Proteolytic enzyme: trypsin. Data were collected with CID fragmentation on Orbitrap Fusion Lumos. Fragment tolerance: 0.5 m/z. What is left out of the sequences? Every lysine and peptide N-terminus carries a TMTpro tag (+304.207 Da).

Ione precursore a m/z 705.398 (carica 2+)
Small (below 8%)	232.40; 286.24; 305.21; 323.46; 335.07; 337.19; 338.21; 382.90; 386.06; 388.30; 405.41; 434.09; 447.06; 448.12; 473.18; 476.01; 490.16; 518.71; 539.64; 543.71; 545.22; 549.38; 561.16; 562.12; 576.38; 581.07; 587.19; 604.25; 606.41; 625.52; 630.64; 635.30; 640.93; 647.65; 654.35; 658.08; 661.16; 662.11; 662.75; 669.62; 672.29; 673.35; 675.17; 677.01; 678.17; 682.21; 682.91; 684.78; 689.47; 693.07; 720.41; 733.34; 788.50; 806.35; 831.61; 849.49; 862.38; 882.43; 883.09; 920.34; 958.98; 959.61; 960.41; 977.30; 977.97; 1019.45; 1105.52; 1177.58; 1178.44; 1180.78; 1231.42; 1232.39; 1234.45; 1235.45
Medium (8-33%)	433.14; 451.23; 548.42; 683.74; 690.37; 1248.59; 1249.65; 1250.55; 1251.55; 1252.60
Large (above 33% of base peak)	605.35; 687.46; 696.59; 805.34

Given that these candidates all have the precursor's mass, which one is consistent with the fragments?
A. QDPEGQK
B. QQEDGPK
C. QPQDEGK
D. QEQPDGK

QQEDGPK, choice B. Matched b and y ions by option: 8 for A, 12 for B, 5 for C and 7 for D.

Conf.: 0.99
Labelled peaks:
mz,ion
433.14,b1
434.09,b1 M+1
451.23,y1
548.42,y2
549.38,y2 M+1
561.16,b2
562.12,b2 M+1
605.35,y3
606.41,y3 M+1
672.29,b3-H2O
690.37,b3
696.59,parent-H2O^2
720.41,y4
805.34,b4
806.35,b4 M+1
849.49,y5
862.38,b5
960.41,y6-NH3